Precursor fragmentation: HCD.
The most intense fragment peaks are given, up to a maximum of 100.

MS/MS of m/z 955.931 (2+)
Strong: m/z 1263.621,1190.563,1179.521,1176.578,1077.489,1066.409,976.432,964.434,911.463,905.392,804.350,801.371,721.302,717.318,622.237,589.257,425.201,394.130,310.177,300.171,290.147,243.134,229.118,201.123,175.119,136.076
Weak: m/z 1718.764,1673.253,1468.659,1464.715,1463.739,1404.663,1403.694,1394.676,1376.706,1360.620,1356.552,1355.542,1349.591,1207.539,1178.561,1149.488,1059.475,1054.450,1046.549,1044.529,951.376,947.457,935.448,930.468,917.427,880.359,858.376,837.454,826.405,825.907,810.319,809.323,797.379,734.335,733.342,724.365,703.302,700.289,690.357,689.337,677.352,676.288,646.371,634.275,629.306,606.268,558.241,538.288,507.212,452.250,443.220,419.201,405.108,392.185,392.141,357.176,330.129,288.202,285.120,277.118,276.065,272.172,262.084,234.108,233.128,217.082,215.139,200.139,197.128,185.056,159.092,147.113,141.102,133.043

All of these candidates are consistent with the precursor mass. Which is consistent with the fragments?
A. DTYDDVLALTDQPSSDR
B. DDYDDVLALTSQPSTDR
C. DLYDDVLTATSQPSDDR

Answer: C
Matched b and y ion counts: 5 for A, 3 for B and 16 for C.

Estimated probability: 90%
Fragment assignments: imm. Y (136.076), y1 (175.119), int(LT-H2O) (197.128), a2 (201.123), int(LT) (215.139), b2 (229.118), y2 (290.147), int(DDV) (330.129), b3 (392.185), b4 (507.212), y5 (589.257), b5 (622.237), y6-NH3 (700.289), b6-H2O (703.302), y6 (717.318), b6 (721.302), y7 (804.350), y8 (905.392), b8-H2O (917.427), b8 (935.448), y9 (976.432), y10-H2O (1059.475), y10 (1077.489), y11 (1190.563), y13 (1404.663), b16-H2O (1718.764)